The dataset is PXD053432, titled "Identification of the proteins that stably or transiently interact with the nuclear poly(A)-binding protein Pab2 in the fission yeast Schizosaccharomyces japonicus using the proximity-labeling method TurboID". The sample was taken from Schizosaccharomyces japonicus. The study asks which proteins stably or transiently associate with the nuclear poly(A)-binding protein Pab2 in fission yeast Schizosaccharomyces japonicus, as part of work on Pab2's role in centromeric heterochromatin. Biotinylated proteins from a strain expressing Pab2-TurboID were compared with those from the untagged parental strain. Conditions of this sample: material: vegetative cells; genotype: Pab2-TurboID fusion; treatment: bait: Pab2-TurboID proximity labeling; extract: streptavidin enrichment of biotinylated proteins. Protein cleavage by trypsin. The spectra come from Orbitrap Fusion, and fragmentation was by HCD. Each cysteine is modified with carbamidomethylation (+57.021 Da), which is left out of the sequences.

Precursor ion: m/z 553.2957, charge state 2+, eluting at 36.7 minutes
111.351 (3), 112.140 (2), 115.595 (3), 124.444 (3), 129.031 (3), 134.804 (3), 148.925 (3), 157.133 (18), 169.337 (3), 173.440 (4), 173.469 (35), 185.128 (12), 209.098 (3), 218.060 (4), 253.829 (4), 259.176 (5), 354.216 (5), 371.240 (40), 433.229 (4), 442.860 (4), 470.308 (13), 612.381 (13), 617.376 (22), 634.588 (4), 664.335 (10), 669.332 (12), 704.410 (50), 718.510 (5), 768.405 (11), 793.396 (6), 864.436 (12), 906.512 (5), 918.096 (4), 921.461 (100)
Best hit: ALGCSFVPVR
Posterior probability: 99%
Runners-up: none
PTMs: only the fixed ones
Monoisotopic mass: 1104.5750 Da
Intensity explained: 64%
From protein: adenine phosphoribosyltransferase (apt1, B6JZ35)
Measured neutral mass: 1104.577 Da
Specificity: one end was not made by the enzyme
Annotation:
- 157.13: a2+
- 185.13: b2+
- 218.06: GC internal
- 354.22: y3-NH3+
- 371.24: y3+
- 470.31: y4+
- 617.38: y5+
- 704.41: y6+
- 864.44: y7+
- 921.46: y8+